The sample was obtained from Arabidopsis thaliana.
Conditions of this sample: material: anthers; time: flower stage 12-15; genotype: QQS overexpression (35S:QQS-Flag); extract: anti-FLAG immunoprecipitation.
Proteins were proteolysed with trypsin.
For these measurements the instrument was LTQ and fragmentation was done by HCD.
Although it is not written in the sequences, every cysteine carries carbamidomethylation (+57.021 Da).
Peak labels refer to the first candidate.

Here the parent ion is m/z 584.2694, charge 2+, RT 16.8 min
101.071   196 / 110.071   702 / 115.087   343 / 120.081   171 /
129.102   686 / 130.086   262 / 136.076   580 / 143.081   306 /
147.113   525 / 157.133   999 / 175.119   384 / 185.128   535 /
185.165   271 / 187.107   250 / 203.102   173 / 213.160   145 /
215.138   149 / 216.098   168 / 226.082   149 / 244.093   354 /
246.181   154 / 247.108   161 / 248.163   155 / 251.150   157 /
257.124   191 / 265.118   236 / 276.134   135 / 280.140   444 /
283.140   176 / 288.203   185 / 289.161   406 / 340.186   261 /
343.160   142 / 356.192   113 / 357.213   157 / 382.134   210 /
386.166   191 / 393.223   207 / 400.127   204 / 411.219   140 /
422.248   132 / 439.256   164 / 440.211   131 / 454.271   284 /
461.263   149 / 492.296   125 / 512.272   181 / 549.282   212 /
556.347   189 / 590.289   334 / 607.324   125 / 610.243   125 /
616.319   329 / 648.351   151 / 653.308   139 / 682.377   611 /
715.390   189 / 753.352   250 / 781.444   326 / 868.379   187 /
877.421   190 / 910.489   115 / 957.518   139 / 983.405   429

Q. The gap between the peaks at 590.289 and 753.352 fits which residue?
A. The separation is 163.063, consistent with tyrosine (Y) at residue mass 163.063.

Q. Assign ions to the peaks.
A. y(1)+ +R 175.119 | y(2)+ +N 289.161 | y(5)+ +SVD 590.289 | y(6)+ +Y 753.352 | y(7)+ +D 868.379 | y(8)+ +D 983.405 | b(2)+ +AL 185.128 | a(2)+ 157.133 | Imm-Y 136.076

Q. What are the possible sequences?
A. ALDDYSVDNR
P(correct): 0.99
Apparently also in the isolation window: AANEVVATYTK, charge 2, m/z 583.81; its peaks: b(2)+ 143.081 | y(1)+ 147.113 | b(3)+ 257.124 | b(4)+ 386.166 | y(4)+ 512.272 | y(6)+ 682.377 | y(7)+ 781.444 | y(8)+ 910.489